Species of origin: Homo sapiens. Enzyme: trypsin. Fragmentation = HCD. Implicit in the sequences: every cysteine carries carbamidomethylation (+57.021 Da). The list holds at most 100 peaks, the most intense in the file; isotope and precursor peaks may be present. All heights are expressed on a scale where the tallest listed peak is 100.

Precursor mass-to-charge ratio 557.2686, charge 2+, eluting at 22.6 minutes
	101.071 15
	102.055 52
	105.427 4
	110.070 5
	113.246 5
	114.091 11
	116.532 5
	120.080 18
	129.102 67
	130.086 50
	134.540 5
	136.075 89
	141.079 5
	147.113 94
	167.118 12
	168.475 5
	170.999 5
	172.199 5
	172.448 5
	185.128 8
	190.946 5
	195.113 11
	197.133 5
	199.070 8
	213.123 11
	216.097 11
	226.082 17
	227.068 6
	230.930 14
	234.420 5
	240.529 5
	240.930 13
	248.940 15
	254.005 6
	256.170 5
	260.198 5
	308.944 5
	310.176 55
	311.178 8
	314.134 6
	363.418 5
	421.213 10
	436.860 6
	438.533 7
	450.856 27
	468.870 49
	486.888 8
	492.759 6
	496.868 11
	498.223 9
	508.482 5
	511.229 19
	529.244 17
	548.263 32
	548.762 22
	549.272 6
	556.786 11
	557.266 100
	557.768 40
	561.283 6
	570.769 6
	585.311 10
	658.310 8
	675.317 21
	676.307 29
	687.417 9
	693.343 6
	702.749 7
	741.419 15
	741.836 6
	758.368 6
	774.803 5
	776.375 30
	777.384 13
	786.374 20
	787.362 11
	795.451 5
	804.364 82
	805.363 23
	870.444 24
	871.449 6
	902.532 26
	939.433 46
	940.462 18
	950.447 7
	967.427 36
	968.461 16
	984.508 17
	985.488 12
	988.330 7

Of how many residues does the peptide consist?
8 residues in total.

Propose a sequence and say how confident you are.
ENERFQYK (0.99)

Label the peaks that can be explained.
101.071: imm(Q) | 102.055: a1 | 120.080: imm(F) | 129.102: y1-H2O | 130.086: y1-NH3 | 136.075: imm(Y) | 147.113: y1 | 216.097: a2 | 226.082: b2-H2O | 227.068: b2-NH3 | 310.176: y2 | 311.178: y2 M+1 | 421.213: y3-NH3 | 511.229: b4-H2O | 529.244: b4 | 548.263: precursor-H2O++ | 548.762: precursor-H2O++ M+1 | 557.266: precursor++ | 557.768: precursor++ M+1 | 585.311: y4 | 676.307: b5 | 741.419: y5 | 804.364: b6 | 805.363: b6 M+1 | 870.444: y6 | 871.449: y6 M+1 | 939.433: a7 | 967.427: b7 | 984.508: y7

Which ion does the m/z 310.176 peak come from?
The peak at m/z 310.176 comes from y2, that is, the last 2 residues (YK), charge 1+.

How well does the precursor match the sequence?
The error is -2.2 ppm, given a calculated m/z of 557.2698.

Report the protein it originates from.
Complement factor H (CFH, P08603), residues 229 to 236.

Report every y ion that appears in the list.
y1, y2, y4, y5, y6 and y7.